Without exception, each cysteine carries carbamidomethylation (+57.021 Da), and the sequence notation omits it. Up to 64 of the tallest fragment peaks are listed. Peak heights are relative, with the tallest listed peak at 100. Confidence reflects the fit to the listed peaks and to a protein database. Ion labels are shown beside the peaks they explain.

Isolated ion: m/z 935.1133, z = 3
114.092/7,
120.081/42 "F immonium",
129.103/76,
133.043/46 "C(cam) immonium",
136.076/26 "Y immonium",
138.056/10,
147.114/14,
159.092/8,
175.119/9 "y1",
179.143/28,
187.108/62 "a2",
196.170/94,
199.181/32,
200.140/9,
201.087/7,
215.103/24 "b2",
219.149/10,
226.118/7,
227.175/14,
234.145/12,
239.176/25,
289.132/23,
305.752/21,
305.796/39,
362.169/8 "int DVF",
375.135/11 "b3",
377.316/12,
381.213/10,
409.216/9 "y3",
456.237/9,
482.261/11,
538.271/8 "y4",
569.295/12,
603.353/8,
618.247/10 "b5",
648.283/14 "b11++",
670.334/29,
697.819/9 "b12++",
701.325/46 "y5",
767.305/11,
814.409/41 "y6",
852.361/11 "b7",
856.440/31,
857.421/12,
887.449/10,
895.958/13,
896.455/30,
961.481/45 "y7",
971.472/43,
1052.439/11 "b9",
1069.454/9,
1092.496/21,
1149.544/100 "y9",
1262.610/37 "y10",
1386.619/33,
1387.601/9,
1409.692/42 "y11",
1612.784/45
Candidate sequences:
  DVCKN(deam)YAEAKDVFLGMFLYEYAR	probable
Mods: deamidation on N5 | Calculated mass: 2802.3033 Da | Matched intensity: 43% | Bond coverage: 15 of 22 | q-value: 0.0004 | Species: Homo sapiens | Precursor neutral mass: 2802.318 Da

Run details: The material is from Homo sapiens. Conditions of this sample: material: HDL from plasma; clinical group: healthy control (potential kidney donor). Digestion was done with trypsin. Run on Q Exactive.